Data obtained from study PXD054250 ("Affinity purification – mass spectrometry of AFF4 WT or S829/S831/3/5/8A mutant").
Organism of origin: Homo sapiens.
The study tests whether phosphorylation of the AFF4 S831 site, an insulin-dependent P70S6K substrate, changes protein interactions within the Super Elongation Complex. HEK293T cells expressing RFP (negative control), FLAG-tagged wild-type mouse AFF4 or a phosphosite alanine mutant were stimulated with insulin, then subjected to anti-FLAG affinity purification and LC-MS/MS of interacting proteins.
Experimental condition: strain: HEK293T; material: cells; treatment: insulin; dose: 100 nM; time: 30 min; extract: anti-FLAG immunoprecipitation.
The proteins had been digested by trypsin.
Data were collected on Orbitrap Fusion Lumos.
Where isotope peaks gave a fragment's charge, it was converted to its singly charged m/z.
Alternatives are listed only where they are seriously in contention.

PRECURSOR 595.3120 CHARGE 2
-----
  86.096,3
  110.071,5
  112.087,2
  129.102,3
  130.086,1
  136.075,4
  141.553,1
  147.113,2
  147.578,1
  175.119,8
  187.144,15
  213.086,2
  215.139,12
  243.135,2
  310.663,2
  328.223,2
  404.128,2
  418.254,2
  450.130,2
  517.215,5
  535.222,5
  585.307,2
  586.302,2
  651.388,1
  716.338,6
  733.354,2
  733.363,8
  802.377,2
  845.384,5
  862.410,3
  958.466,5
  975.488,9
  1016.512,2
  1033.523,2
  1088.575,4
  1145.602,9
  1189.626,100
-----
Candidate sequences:
  TLIHCYGGLGR: very likely, 90%
Source protein: Cyclin-dependent kinase inhibitor 3 (CDKN3, Q16667)
Location: 136-146
Protein's organism: Homo sapiens
Explained peaks: {"86.096": "immonium L/I", "110.071": "immonium H", "112.087": "immonium R-NH3", "136.075": "immonium Y", "175.119": "y(1)", "187.144": "a(2)", "215.139": "b(2)", "328.223": "b(3)", "586.302": "p-H2O²⁺", "845.384": "b(8)", "862.410": "y(8)", "958.466": "b(9)", "975.488": "y(9)", "1088.575": "y(10)"}